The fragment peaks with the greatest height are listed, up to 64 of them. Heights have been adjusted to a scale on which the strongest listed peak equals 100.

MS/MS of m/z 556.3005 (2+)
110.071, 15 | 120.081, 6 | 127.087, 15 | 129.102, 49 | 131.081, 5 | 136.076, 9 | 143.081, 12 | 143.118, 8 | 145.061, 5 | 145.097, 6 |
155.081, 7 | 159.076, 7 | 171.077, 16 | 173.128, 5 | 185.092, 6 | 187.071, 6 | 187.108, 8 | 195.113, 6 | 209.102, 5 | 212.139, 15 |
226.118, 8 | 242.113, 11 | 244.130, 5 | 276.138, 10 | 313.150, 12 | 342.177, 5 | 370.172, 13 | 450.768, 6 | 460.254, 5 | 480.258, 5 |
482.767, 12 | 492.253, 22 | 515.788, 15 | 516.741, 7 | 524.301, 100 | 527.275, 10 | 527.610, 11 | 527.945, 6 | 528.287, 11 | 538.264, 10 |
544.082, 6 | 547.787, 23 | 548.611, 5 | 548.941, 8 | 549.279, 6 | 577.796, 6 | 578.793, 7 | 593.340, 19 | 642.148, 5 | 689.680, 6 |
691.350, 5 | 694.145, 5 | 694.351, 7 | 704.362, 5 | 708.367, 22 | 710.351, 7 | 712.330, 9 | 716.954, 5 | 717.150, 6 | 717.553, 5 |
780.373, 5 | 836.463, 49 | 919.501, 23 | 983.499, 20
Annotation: 524.301 prec-CH4SO++; 836.463 y(7); 547.787 prec-NH3++; 919.501 y(8)-CH4SO; 492.253 y(8)++; 708.367 y(6); 983.499 y(8); 593.340 y(5); 212.139 b(2)-CH4SO; 276.138 b(2); 120.081 immonium F; 460.254 y(8)-CH4SO++; 480.258 y(4)
Call: KM(+15.99)KDLSARF [99%]
Modifications: oxidation on M2
Elemental formula: C48H82N14O14S
Calculated mass: 1110.5856 Da
Precursor error: +0.8 ppm
Matched intensity: 42%
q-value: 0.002
Taxon: Homo sapiens

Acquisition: The sample is from Homo sapiens. Protease: none. Note that the data were acquired on Orbitrap Fusion Lumos with HCD fragmentation.